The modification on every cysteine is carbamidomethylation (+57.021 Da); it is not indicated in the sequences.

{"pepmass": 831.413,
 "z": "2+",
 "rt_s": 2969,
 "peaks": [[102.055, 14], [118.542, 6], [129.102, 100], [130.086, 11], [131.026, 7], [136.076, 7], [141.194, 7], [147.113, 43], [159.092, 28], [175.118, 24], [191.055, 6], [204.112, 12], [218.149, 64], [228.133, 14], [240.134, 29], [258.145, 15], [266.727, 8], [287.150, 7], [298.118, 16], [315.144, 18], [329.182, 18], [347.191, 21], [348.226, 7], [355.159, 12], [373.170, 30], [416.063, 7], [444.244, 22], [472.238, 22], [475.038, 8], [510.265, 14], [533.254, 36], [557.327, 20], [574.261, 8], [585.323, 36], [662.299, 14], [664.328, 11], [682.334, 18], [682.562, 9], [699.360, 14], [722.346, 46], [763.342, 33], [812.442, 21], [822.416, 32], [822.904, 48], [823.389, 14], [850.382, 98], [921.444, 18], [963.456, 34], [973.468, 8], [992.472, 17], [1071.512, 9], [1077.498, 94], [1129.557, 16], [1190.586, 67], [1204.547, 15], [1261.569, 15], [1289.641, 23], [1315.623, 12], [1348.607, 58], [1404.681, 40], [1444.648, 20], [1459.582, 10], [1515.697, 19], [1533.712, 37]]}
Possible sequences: {"KEDVLNLSTEGEEAK": "firm"}
Calculated monoisotopic mass: 1660.8156 Da | Explained intensity: 73% | Bonds covered: 13 of 14 | Neutral mass: 1660.811 Da
Peak identities: y1 147.113, y2 218.149, y3 347.191, y5 533.254, y6 662.299, y7 763.342, y8 850.382, y9 963.456, y10 1077.498, y11 1190.586, y12 1289.641, y13 1404.681, y14 1533.712, b2 258.145, b3 373.170, b4 472.238, b5 585.323, b6 699.360, b7 812.442, b10 1129.557, b12 1315.623, b13 1444.648, b14 1515.697, y1-H2O 129.102, y1-NH3 130.086, y3-H2O 329.182, b2-H2O 240.134, b3-H2O 355.159, b6-NH3 682.334, a4 444.244, a5 557.327, prec-H2O++ 822.416, prec-NH3++ 822.904, internal LN 228.133, immonium E 102.055

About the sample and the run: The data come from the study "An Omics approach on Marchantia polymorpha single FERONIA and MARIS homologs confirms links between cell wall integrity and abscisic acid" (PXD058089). organism=Marchantia polymorpha. The sample: run type: fraction series; material: thallus with rhizoids; pooled conditions: Tak-1, Tak-2, Mpfer-1, Mpmri-1; extract: strong cation exchange fractionation; fraction: SCX fraction 5. Digestion: trypsin. Instrument and fragmentation method: Q Exactive Plus, HCD.